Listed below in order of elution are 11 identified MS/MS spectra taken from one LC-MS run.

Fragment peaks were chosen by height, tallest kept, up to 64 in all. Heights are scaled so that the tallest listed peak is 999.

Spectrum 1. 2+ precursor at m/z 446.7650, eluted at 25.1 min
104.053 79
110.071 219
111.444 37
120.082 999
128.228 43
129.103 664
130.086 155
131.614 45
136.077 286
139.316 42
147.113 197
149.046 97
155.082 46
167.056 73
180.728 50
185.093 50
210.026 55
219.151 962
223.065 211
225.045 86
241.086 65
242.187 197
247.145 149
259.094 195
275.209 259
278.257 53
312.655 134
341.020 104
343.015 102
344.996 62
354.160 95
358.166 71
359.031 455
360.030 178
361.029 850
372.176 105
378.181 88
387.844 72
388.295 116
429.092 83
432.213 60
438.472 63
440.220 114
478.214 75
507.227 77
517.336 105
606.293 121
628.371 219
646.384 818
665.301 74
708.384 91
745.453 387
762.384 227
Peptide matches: {"FVEELKK": 0.98}
Explained intensity: 55%
Interpreted peaks: 147.11 (y(1)), 275.21 (y(2)), 388.30 (y(3)), 517.34 (y(4)), 646.38 (y(5)), 745.45 (y(6)), 247.15 (b(2)), 129.10 (y(1)-H2O), 130.09 (y(1)-NH3), 628.37 (y(5)-H2O), 219.15 (a(2)), 242.19 (int LK), 259.09 (int EE), 358.17 (int VEE), 372.18 (int EEL), 120.08 (immonium F)
Probable co-eluting peptide: MGVVEC[+57.0215]AK [z=2] - 378.18 (y(3)), 507.23 (y(4)), 606.29 (y(5)), 762.38 (y(7))

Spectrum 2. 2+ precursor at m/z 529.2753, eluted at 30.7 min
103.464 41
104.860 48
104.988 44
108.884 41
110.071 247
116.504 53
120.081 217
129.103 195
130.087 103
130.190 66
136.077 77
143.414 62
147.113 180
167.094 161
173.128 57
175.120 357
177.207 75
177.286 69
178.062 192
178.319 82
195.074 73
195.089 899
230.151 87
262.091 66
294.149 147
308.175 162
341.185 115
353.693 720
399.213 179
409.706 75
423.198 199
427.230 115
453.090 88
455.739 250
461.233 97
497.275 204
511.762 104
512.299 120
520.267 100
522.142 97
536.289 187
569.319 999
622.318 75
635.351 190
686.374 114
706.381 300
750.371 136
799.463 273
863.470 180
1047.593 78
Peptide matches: {"GHIDLVEM[+15.9949]K": 0.99}
Explained intensity: 43%
Interpreted peaks: 147.11 (y(1)), 294.15 (y(2)), 750.37 (y(6)), 863.47 (y(7)), 195.09 (b(2)), 308.18 (b(3)), 423.20 (b(4)), 536.29 (b(5)), 635.35 (b(6)), 129.10 (y(1)-H2O), 130.09 (y(1)-NH3), 230.15 (y(2)-CH4SO), 686.37 (y(6)-CH4SO), 799.46 (y(7)-CH4SO), 167.09 (a(2)), 497.28 (parent-CH4SO^2+), 520.27 (parent-H2O^2+), 110.07 (immonium H)

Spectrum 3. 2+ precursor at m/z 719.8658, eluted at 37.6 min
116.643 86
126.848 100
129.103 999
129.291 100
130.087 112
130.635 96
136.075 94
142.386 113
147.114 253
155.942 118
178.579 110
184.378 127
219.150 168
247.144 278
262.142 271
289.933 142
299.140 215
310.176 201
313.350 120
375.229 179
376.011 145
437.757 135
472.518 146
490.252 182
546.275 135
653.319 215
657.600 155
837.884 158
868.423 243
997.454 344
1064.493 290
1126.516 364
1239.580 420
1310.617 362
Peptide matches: {"KALEETNYDLDK": 0.99}
Explained intensity: 55%
Interpreted peaks: 147.11 (y(1)), 262.14 (y(2)), 375.23 (y(3)), 490.25 (y(4)), 653.32 (y(5)), 868.42 (y(7)), 997.45 (y(8)), 1239.58 (y(10)), 1310.62 (y(11)), 1064.49 (b(9)), 129.10 (y(1)-H2O), 130.09 (y(1)-NH3), 136.08 (immonium Y)

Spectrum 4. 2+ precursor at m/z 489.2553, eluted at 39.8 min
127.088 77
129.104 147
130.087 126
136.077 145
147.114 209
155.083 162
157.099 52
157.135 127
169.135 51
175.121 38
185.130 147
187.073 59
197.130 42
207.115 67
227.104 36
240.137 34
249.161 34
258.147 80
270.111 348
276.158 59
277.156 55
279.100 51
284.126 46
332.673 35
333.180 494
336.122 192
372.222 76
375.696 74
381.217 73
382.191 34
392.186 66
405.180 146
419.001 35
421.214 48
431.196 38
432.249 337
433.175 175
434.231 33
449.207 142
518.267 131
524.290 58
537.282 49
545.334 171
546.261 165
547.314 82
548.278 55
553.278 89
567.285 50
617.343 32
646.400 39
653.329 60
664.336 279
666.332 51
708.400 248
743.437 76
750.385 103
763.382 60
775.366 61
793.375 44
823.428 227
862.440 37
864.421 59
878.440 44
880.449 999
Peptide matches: {"LAEPGEFSK": 0.99}
Explained intensity: 18%
Interpreted peaks: 147.11 (y(1)), 381.22 (y(3)), 567.29 (y(5)), 664.34 (y(6)), 332.67 (y(6)^2+), 793.38 (y(7)), 864.42 (y(8)), 185.13 (b(2)), 129.10 (y(1)-H2O), 130.09 (y(1)-NH3), 775.37 (y(7)-H2O), 157.14 (a(2))

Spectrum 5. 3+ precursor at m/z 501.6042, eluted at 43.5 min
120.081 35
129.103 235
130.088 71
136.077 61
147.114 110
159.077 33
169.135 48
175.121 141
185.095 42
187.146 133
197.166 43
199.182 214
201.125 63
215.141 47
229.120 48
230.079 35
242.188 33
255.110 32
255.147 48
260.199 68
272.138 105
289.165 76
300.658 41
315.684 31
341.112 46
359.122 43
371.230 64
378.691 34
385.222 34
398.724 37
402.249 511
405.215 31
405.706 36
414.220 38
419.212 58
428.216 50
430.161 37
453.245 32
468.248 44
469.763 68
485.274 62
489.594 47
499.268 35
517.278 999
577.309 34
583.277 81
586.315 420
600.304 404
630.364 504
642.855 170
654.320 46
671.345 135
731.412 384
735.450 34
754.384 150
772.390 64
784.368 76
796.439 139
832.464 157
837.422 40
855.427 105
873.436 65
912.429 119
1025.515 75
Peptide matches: {"KIENDATTLDLNR": 0.99}
Explained intensity: 65%
Interpreted peaks: 175.12 (y(1)), 289.17 (y(2)), 402.25 (y(3)), 517.28 (y(4)), 630.36 (y(5)), 315.68 (y(5)^2+), 731.41 (y(6)), 832.46 (y(7)), 242.19 (b(2)), 371.23 (b(3)), 485.27 (b(4)), 600.30 (b(5)), 300.66 (b(5)^2+), 671.35 (b(6)), 772.39 (b(7)), 873.44 (b(8)), 272.14 (y(2)-NH3), 385.22 (y(3)-NH3), 499.27 (y(4)-H2O), 468.25 (b(4)-NH3), 583.28 (b(5)-NH3), 654.32 (b(6)-NH3), 754.38 (b(7)-H2O), 855.43 (b(8)-H2O), 428.22 (b(8)-H2O^2+), 187.15 (int TL-CO), 201.13 (int LD-CO), 215.14 (int TL), 229.12 (int LD), 230.08 (int ND), 341.11 (int END-H2O), 359.12 (int END), 430.16 (int ENDA)

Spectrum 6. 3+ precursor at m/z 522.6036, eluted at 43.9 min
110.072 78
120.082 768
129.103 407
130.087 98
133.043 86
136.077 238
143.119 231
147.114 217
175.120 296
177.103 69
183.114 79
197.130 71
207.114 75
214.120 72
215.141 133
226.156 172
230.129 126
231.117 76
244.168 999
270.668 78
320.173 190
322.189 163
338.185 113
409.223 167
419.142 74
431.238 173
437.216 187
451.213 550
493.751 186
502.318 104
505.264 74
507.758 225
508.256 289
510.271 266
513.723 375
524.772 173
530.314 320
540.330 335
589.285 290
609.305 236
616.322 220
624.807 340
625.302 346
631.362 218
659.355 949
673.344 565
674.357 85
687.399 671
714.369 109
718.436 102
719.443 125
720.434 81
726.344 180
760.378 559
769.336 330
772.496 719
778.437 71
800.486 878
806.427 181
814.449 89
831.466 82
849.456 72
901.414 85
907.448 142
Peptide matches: {"RYPLEFSGGQQQR": 0.99}
Explained intensity: 31%
Interpreted peaks: 175.12 (y(1)), 431.24 (y(3)), 616.32 (y(5)), 673.34 (y(6)), 760.38 (y(7)), 907.45 (y(8)), 320.17 (b(2)), 530.31 (b(4)), 659.36 (b(5)), 806.43 (b(6)), 502.32 (a(4)), 631.36 (a(5)), 778.44 (a(6)), 120.08 (immonium F), 136.08 (immonium Y)

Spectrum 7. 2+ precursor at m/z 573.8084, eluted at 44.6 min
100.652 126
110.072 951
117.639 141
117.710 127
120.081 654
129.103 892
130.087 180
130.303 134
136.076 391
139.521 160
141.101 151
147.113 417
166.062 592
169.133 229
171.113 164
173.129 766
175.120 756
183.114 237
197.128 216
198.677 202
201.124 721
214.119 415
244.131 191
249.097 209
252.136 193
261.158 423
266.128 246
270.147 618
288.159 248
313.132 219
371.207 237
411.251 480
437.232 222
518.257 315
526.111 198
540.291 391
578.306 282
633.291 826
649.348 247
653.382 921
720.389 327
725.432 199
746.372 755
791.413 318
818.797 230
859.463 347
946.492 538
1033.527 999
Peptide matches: {"ISSLLDEQNK": 0.99}
Explained intensity: 46%
Interpreted peaks: 147.11 (y(1)), 261.16 (y(2)), 518.26 (y(4)), 633.29 (y(5)), 746.37 (y(6)), 859.46 (y(7)), 946.49 (y(8)), 1033.53 (y(9)), 201.12 (b(2)), 288.16 (b(3)), 129.10 (y(1)-H2O), 130.09 (y(1)-NH3), 244.13 (y(2)-NH3), 371.21 (y(3)-H2O), 183.11 (b(2)-H2O), 270.15 (b(3)-H2O), 173.13 (a(2))

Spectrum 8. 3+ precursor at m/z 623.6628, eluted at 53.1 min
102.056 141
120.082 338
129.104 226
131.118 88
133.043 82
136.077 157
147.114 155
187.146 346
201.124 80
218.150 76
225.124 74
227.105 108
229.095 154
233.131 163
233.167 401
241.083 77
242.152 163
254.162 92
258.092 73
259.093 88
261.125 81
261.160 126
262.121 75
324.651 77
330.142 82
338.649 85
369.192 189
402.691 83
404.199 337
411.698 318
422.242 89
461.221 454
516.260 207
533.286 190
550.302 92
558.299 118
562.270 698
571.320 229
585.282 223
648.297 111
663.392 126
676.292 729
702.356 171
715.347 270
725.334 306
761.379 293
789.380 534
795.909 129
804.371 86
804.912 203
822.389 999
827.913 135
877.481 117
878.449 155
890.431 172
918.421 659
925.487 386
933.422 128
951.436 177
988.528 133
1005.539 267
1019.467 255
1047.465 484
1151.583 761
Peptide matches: {"IFNNTKPEPLGFNSYK": 0.90}
Explained intensity: 24%
Interpreted peaks: 147.11 (y(1)), 715.35 (y(6)), 925.49 (y(8)), 1151.58 (y(10)), 804.91 (y(14)^2+), 878.45 (y(15)^2+), 261.16 (b(2)), 129.10 (y(1)-H2O), 795.91 (y(14)-H2O^2+), 233.17 (a(2)), 330.14 (int NNT), 102.06 (immonium E), 120.08 (immonium F), 136.08 (immonium Y)

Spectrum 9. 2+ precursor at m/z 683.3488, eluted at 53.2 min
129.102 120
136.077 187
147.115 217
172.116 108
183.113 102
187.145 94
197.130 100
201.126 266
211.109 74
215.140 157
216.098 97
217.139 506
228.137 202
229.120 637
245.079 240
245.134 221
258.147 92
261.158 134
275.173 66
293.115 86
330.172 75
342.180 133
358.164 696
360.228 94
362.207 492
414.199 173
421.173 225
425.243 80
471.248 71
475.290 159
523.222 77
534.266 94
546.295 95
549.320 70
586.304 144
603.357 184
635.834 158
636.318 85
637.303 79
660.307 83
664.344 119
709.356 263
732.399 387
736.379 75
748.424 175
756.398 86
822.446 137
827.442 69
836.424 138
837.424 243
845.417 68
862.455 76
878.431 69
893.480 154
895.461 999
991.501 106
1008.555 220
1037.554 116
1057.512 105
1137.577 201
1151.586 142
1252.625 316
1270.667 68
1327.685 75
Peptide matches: {"IDEIYEQISQK": 0.90}
Explained intensity: 55%
Interpreted peaks: 147.12 (y(1)), 275.17 (y(2)), 362.21 (y(3)), 475.29 (y(4)), 603.36 (y(5)), 732.40 (y(6)), 895.46 (y(7)), 1008.56 (y(8)), 1137.58 (y(9)), 1252.63 (y(10)), 229.12 (b(2)), 358.16 (b(3)), 471.25 (b(4)), 129.10 (y(1)-H2O), 258.15 (y(2)-NH3), 878.43 (y(7)-NH3), 991.50 (y(8)-NH3), 211.11 (b(2)-H2O), 201.13 (a(2)), 330.17 (a(3)), 216.10 (int SQ), 245.08 (int DE), 293.12 (int YE), 421.17 (int YEQ), 136.08 (immonium Y)

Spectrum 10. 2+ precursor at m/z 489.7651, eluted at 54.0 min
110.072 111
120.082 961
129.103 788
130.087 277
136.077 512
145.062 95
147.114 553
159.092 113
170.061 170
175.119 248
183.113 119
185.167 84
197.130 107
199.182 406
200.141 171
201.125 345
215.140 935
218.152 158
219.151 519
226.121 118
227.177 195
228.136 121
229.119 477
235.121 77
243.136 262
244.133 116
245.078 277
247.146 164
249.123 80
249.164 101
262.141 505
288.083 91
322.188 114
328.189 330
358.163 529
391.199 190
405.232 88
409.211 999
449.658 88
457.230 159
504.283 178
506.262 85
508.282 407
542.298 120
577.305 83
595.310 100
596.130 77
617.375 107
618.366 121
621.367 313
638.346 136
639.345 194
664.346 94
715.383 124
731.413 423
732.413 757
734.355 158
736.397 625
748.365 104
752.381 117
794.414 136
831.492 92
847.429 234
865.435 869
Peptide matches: {"IEDIVFDK": 0.99}
Explained intensity: 62%
Interpreted peaks: 147.11 (y(1)), 262.14 (y(2)), 409.21 (y(3)), 508.28 (y(4)), 621.37 (y(5)), 736.40 (y(6)), 865.44 (y(7)), 243.14 (b(2)), 358.16 (b(3)), 129.10 (y(1)-H2O), 130.09 (y(1)-NH3), 244.13 (y(2)-H2O), 391.20 (y(3)-H2O), 847.43 (y(7)-H2O), 215.14 (a(2)), 201.13 (int DI-CO), 219.15 (int VF-CO), 229.12 (int DI), 245.08 (int ED), 247.15 (int VF), 328.19 (int DIV), 457.23 (int EDIV), 120.08 (immonium F)

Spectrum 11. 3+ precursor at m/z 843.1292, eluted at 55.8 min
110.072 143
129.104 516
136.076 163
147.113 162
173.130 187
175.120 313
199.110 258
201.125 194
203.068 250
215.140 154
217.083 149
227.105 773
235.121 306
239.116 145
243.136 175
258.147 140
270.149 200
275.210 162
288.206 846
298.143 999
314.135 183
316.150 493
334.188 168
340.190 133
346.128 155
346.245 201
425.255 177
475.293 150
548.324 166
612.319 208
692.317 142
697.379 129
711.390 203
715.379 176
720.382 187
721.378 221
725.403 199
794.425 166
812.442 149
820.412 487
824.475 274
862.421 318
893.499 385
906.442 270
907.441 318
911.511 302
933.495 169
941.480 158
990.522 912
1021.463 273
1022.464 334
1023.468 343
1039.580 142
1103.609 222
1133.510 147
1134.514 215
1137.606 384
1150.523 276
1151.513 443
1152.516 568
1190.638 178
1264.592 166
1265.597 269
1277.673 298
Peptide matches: {"VPHTIYLSPEISSIGLSEEEAKK": 0.90}
Explained intensity: 38%
Interpreted peaks: 147.11 (y(1)), 275.21 (y(2)), 346.25 (y(3)), 475.29 (y(4)), 820.41 (y(7)), 933.50 (y(8)), 990.52 (y(9)), 1103.61 (y(10)), 1190.64 (y(11)), 1277.67 (y(12)), 334.19 (b(3)), 548.32 (b(5)), 711.39 (b(6)), 824.48 (b(7)), 911.51 (b(8)), 1137.61 (b(10)), 129.10 (y(1)-H2O), 893.50 (b(8)-H2O), 258.15 (int SIG), 314.14 (int SPE), 340.19 (int PEI), 346.13 (int SEE), 612.32 (int PHTIY), 725.40 (int PHTIYL), 110.07 (immonium H), 136.08 (immonium Y)

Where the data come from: Digest: trypsin. Instrument used: Orbitrap Fusion Lumos. Fragmentation used: HCD.